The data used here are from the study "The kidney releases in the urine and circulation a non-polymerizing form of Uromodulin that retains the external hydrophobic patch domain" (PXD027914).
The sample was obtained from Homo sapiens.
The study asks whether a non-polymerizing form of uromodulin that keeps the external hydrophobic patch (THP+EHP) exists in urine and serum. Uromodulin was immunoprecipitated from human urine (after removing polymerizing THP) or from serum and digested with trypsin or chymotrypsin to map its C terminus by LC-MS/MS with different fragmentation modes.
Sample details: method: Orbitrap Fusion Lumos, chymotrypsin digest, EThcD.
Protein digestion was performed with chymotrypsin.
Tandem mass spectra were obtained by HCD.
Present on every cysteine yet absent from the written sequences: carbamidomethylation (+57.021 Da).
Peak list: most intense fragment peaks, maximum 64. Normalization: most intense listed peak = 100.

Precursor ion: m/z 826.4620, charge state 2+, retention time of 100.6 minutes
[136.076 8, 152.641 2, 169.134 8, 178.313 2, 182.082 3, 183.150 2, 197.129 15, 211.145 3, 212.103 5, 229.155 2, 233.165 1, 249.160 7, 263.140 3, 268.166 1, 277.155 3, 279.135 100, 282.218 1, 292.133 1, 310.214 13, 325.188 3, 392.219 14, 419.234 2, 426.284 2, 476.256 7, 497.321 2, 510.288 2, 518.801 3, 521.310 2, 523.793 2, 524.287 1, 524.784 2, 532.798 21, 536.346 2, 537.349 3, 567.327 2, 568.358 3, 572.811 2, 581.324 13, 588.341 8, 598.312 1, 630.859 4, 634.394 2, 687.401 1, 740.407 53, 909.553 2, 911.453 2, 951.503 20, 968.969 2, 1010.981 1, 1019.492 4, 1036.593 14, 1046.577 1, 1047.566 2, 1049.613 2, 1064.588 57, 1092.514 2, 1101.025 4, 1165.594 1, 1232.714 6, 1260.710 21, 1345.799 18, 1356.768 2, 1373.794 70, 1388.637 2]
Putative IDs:
* RVAVAAGDPNLPVLPY - very strong
PTMs: none
Formula: C76H122N20O21
Mass error: +0.1 ppm
Cleavages seen: 11 of 15
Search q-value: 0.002
Protein match: Hyaluronidase-1 (HYAL1, Q12794)
Organism: Homo sapiens
Measured neutral mass: 1650.909 Da
Annotation: y(1) +Y 182.08; y(2) +P 279.14; y(3) +L 392.22; y(5) +PV 588.34; b(4) 426.28; b(5) +A 497.32; b(6) +A 568.36; b(8) +GD 740.41; b(9)++ +P 419.23; b(10) +N 951.50; b(10)++ 476.26; b(11) +L 1064.59; b(11)++ 532.80; b(12)++ +P 581.32; b(13) +V 1260.71; b(13)++ 630.86; b(14) +L 1373.79; b(14)++ 687.40; b(11)-H2O 1046.58; b(11)-NH3 1047.57; b(11)-H2O++ 523.79; b(11)-NH3++ 524.29; b(12)-NH3++ 572.81; b(14)-NH3 1356.77; a(11) 1036.59; a(13) 1232.71; a(14) 1345.80; PV-CO internal 169.13; LP-CO internal 183.15; PV internal 197.13; LP internal 211.15; PN internal 212.10; LPV internal 310.21; PNL internal 325.19; PNLPV internal 521.31; PNLPVL internal 634.39; imm(Y) 136.08